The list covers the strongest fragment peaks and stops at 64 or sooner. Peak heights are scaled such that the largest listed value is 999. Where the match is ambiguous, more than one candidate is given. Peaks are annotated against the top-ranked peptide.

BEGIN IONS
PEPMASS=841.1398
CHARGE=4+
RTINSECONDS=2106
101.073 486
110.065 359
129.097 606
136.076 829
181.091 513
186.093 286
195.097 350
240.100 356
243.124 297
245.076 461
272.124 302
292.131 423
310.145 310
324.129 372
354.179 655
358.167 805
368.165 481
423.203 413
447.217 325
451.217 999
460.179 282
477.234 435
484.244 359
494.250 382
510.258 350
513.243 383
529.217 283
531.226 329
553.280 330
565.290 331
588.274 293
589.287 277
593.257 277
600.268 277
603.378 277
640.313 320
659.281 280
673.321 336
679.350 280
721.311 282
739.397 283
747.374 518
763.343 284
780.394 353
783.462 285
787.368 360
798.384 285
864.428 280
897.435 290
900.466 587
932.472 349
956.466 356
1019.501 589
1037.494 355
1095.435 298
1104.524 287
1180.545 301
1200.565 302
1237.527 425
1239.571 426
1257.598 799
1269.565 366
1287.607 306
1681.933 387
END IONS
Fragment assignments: 553.280 -> b8²⁺, 897.435 -> y13-NH3²⁺, 243.124 -> b2-NH3, 101.073 -> immonium Q
Peptide: KMRRQEEM(ox)MWEKEEKMRRQEEMMW
Confidence: very low
Next best: KM(ox)RRQEEMMWEKEEKMRRQEEMMW [very low]; KMRRQEEMMWEKEEKMRRQEEM(ox)MW [very low]; KMRRQEEMMWEKEEKMRRQEEMM(ox)W [very low]

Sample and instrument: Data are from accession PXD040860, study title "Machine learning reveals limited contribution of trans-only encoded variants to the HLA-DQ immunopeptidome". Sample from Homo sapiens. Conditions of this sample: run type: fraction series; strain: IHW09023; material: HLA-homozygous B lymphoblastoid cells; medium: RPMI with 15% fetal bovine serum and sodium pyruvate; extract: HLA-DQ-bound peptides (SPVL3 antibody affinity eluate); fraction: RP-HPLC fraction 24. The spectra come from peptides that were not subjected to protease digestion. Instrument = TripleTOF 5600.